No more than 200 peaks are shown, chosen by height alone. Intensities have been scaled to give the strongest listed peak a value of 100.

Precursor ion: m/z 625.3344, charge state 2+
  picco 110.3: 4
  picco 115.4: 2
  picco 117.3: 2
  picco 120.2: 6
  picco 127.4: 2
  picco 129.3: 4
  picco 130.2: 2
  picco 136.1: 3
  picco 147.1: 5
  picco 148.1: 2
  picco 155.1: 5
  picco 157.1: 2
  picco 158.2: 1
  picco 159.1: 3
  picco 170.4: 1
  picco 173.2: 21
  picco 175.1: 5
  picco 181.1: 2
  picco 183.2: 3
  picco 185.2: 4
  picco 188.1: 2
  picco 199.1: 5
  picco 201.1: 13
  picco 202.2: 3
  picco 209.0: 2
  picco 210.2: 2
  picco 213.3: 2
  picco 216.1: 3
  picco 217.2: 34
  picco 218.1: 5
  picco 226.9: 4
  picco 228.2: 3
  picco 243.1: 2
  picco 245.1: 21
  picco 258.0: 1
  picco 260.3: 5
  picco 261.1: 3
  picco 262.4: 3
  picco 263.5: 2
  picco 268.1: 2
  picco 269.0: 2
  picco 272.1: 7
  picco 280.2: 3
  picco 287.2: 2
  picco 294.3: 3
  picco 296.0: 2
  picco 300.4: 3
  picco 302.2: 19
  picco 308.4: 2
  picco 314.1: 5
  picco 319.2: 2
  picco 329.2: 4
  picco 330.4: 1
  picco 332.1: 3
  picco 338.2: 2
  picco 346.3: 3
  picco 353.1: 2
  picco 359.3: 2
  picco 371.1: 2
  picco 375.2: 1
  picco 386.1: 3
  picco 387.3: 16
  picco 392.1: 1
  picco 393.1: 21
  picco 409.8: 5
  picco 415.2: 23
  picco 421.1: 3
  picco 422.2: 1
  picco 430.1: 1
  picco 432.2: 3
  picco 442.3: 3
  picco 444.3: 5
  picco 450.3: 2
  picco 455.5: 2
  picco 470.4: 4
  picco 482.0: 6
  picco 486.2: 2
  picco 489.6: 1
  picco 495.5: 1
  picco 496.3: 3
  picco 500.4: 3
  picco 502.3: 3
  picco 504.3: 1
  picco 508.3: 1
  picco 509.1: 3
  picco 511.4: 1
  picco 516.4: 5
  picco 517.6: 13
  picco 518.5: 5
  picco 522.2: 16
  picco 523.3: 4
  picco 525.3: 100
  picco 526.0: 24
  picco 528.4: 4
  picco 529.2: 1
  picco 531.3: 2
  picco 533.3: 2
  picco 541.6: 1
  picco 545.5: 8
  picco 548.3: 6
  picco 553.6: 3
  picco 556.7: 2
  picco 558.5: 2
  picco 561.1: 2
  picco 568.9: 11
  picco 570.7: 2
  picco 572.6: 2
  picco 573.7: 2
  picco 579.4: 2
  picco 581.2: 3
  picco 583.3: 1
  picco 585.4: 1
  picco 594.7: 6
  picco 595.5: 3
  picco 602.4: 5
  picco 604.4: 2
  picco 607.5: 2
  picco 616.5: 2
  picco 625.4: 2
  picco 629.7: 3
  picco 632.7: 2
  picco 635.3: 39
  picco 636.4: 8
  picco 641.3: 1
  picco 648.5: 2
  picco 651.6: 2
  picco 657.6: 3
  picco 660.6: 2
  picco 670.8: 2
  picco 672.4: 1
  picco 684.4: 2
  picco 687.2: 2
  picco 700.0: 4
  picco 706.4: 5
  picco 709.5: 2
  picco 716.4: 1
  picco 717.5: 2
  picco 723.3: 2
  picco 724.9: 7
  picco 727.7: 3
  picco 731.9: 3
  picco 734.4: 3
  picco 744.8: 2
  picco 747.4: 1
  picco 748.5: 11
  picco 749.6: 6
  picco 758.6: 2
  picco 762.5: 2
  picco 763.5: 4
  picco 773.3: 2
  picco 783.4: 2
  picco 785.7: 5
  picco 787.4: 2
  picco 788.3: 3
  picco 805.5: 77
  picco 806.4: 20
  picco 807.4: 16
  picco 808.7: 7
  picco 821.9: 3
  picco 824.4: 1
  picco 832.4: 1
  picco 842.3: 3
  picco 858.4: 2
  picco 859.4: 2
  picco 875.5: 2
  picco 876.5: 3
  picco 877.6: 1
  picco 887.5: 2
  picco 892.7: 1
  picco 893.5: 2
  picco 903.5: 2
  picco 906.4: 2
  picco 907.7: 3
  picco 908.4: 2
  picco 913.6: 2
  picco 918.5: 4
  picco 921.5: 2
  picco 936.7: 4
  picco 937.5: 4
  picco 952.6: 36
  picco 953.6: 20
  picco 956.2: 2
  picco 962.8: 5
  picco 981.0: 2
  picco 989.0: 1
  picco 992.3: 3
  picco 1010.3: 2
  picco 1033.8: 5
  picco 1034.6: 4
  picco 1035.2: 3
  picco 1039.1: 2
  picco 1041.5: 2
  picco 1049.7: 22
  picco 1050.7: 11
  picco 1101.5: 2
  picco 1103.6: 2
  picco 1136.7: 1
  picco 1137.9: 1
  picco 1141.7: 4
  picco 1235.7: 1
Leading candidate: ISPFGLLEMSR - very high
Elemental formula: C56H92N14O16S
Monoisotopic mass: 1248.6536 Da
Error: +0.5 ppm
Share of listed intensity explained: 45%
Cleavages seen: 9 of 10
Measured neutral mass: 1248.654 Da
Residues the ladder does not order: M9-S10
Assigned peaks: 175.1: y1, 393.1: y3, 522.2: y4, 635.3: y5, 748.5: y6, 805.5: y7, 952.6: y8, 1049.7: y9, 525.3: y9++, 568.9: y10++, 201.1: b2, 502.3: b5, 245.1: y2-NH3, 787.4: y7-H2O, 183.2: b2-H2O, 280.2: b3-H2O, 173.2: a2, 120.2: immonium F, 523.3: y4 13C, 636.4: y5 13C, 749.6: y6 13C, 806.4: y7 13C, 953.6: y8 13C, 1050.7: y9 13C

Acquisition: The sample material stems from Methylorubrum extorquens PA1. Conditions of this sample: strain: PA1; material: bacterial cells. Digestion: trypsin. Spectra were acquired by HCD fragmentation; the instrument was Orbitrap Fusion. Expect fragment mass errors of up to 0.5 m/z.